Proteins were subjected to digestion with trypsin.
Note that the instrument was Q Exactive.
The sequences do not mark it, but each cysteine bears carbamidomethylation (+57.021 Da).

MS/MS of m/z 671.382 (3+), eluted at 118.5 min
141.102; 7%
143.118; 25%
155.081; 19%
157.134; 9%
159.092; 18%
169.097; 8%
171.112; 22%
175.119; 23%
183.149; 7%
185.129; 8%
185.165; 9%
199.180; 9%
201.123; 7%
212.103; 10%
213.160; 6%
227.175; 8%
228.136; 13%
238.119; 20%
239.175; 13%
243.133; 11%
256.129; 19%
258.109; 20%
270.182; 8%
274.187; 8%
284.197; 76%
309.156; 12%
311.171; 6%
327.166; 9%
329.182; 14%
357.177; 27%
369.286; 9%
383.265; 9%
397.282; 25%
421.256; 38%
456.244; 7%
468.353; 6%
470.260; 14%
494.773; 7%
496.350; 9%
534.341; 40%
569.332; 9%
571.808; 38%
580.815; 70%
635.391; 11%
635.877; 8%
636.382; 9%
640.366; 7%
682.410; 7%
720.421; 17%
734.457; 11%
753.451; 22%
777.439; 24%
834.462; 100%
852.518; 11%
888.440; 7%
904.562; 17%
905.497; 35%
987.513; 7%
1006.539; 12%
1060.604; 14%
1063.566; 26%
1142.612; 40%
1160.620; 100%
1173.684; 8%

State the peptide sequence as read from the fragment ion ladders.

For precursor m/z 671.382 and charge 3+: neutral mass 2011.124 Da.

y ladder from the C-terminus, baseline water + proton = 19.018:
y1 175.119: +156.101 = R
y2 274.187: +99.068 = V
y3 421.256: +147.069 = F
y4 534.341: +113.085 = L/I
y5 720.421: +186.080 = W
y6 777.439: +57.018 = G
y7 834.462: +57.023 = G
y8 905.497: +71.035 = A
y9 1006.539: +101.042 = T
y10 1063.566: +57.027 = G
y11 1160.620: +97.054 = P
Delta (MH+ - last y): 851.51 = unidentified residues

b ladder (N-terminus first), start = proton (1.007):
b2 171.112: +170.105 = a gap that fits A + V, or G + L/I (order open)
b3 284.197: +113.085 = L/I
b4 397.282: +113.085 = L/I
b5 496.350: +99.068 = V
b ion 682.410: +186.060 = a gap that fits W, or A + D, or E + G (order open)
b ion 753.451: +71.041 = A
b ion 852.518: +99.067 = V

That gives [170.105]LLV[186.060]AVPGTAGGWLFVR; these steps do not settle the rest. L stands for leucine or isoleucine, which have the same mass.

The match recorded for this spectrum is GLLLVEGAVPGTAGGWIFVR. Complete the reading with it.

170.105 Da is GL, whose residues add up to 170.106.
186.060 Da is EG, whose residues add up to 186.064.
The peptide's calculated mass is 2011.125 Da.

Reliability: 99%
Annotated peaks:
ion	m/z
a2	143.118
int(PG)	155.081
imm(W)	159.092
b2	171.112
y1	175.119
int(LV-CO)	185.165
int(LL-CO)	199.180
int(LV)	213.160
int(LL)	227.175
int(GAV)	228.136
int(PGT-H2O)	238.119
int(PGT)	256.129
int(EGA)	258.109
y2	274.187
b3	284.197
int(PGTA)	327.166
int(VEGA)	357.177
a4	369.286
b4	397.282
y3	421.256
a5	468.353
y9-H2O 2+	494.773
b5	496.350
y4	534.341
y11-H2O 2+	571.808
y11 2+	580.815
b7	682.410
y5	720.421
b8	753.451
y6	777.439
y7	834.462
b9	852.518
y8	905.497
y9	1006.539
y10	1063.566
y11-H2O	1142.612
y11	1160.620